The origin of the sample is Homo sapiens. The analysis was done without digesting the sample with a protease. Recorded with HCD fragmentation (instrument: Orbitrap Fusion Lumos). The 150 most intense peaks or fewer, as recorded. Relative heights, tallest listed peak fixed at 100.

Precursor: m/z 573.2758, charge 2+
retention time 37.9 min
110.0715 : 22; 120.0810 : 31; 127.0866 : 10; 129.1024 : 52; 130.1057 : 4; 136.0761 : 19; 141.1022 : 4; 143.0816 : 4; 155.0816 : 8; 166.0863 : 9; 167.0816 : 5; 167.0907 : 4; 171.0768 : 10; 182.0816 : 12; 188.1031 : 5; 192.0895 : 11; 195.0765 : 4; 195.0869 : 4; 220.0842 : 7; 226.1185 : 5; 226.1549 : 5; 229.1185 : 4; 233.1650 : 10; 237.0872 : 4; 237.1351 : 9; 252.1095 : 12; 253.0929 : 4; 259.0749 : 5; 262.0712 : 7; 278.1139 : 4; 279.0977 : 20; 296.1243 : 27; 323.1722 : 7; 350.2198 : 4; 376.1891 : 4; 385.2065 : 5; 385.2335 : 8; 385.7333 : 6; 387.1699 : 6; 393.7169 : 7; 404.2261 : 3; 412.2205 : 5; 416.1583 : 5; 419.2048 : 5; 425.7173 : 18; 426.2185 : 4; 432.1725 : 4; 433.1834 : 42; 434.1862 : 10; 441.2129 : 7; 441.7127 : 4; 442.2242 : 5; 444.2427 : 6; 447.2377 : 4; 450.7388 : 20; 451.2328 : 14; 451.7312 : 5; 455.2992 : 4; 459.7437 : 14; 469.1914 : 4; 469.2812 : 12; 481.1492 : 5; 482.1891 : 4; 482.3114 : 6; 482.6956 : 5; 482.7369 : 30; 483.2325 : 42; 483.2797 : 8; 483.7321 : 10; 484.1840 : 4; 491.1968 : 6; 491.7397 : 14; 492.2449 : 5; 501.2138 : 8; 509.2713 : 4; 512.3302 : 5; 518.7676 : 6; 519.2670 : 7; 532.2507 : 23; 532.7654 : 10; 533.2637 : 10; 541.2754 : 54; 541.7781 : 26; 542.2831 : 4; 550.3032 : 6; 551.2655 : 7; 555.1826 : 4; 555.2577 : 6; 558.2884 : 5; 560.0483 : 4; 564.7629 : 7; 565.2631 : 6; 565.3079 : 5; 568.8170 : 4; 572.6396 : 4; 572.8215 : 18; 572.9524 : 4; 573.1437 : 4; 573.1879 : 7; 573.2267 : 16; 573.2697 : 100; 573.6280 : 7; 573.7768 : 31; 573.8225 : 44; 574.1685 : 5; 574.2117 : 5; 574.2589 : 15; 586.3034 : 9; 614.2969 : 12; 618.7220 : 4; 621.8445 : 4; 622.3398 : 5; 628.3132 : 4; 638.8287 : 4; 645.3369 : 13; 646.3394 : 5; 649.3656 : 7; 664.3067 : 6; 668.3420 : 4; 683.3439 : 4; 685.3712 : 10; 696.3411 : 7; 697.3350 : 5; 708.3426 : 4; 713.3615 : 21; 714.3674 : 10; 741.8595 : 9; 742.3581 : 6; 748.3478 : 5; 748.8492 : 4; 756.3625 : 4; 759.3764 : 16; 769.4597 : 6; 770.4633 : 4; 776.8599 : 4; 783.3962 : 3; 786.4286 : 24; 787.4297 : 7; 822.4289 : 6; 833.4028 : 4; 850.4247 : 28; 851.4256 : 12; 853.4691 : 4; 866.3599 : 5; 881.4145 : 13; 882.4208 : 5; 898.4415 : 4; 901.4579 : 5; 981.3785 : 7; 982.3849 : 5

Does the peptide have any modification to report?
Yes, cyclisation to pyroglutamate on the N-terminus and oxidation on M2.

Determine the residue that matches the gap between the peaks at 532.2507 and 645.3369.
The interval measures 113.0862 and matches leucine or isoleucine (L/I), residue mass 113.0841.

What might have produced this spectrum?
(-17.03)-QM(+15.99)KNIVHNY
Certainty: high, 99%

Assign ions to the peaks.
immonium H 110.0715; immonium Y 136.0761; y1 182.0816; b2-64 195.0765; b2 259.0749; y2-18 278.1139; y2-17 279.0977; y2 296.1243; y5^2 323.1722; internal-IVH 350.2198; b3 387.1699; y3-17 416.1583; b7^2 425.7173; b7^2 isotope 426.2185; y3 433.1834; y3 isotope 434.1862; y7^2 444.2427; internal-KNIV 455.2992; b8^2 482.7369; b4-17 484.1840; b4 501.2138; y4 532.2507; precursor-64^2 541.2754; precursor-64^2 isotope 541.7781; precursor-64^2 2nd isotope 542.2831; precursor-17^2 564.7629; precursor-17^2 isotope 565.2631; a5 586.3034; b5 614.2969; y5-17 628.3132; y5 645.3369; y5 isotope 646.3394; b6-64 649.3656; a6 685.3712; b6-17 696.3411; b6 713.3615; b6 isotope 714.3674; y6 759.3764; b7-64 786.4286; b7-64 isotope 787.4297; a7 822.4289; b7-17 833.4028; b7 850.4247; b7 isotope 851.4256

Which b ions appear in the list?
b2, b3, b4, b5, b6, b7 and b8.